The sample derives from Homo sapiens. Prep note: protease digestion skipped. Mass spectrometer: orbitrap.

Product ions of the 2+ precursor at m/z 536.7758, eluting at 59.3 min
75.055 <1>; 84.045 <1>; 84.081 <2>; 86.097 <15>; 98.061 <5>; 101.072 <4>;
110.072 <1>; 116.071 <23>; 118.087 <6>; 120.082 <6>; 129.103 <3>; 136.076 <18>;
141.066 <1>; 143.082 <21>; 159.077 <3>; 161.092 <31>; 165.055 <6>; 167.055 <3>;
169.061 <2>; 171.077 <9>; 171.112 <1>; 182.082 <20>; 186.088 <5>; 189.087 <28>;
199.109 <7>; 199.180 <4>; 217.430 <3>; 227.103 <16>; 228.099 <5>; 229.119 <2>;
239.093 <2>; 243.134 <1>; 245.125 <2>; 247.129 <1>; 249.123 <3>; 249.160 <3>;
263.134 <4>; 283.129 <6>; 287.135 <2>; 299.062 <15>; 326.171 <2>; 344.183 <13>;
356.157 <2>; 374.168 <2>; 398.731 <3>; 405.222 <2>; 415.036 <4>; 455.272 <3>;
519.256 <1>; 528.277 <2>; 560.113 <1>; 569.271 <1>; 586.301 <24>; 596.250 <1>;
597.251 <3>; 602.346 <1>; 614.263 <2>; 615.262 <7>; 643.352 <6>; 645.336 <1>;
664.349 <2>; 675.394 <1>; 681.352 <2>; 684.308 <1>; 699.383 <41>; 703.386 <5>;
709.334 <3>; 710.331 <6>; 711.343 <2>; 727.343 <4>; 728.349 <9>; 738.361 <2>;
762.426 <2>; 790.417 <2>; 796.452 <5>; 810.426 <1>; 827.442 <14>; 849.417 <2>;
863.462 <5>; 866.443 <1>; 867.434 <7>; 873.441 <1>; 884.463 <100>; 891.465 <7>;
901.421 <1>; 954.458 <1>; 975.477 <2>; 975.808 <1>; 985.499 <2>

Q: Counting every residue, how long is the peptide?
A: 9 residues in total.

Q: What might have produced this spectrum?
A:
1. STGQIRFTY	almost certain

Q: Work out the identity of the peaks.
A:
mz,ion
884.463,y7
699.383,y5
161.092,a2
189.087,b2
586.301,y4
182.082,y1
136.076,immonium Y
86.097,immonium L/I
827.442,y6
171.077,b2-H2O
891.465,b8
867.434,y7-NH3
643.352,b6
120.082,immonium F
283.129,y2
186.088,internal-GQ
228.099,b3-H2O
101.072,immonium Q
455.272,internal-GQIR
159.077,internal-TG
249.123,internal-FT
762.426,a7
374.168,b4
405.222,y6-H2O^2
790.417,b7
356.157,b4-H2O
287.135,internal-TGQ
866.443,y7-H2O
84.045,immonium Q-NH3
569.271,y4-NH3
141.066,internal-TG-H2O

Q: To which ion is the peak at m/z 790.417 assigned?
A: m/z 790.417 corresponds to b7, i.e. the first 7 residues (STGQIRF), charge 1+.

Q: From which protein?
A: CMP-N-acetylneuraminate-beta-galactosamide-alpha-2,3-sialyltransferase 2 (ST3GAL2, Q16842), residues 232 to 240.

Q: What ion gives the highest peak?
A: m/z 884.463, ion y7, the last 7 residues (GQIRFTY), charge 1+.

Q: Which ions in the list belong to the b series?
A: b2, b4, b6, b7 and b8.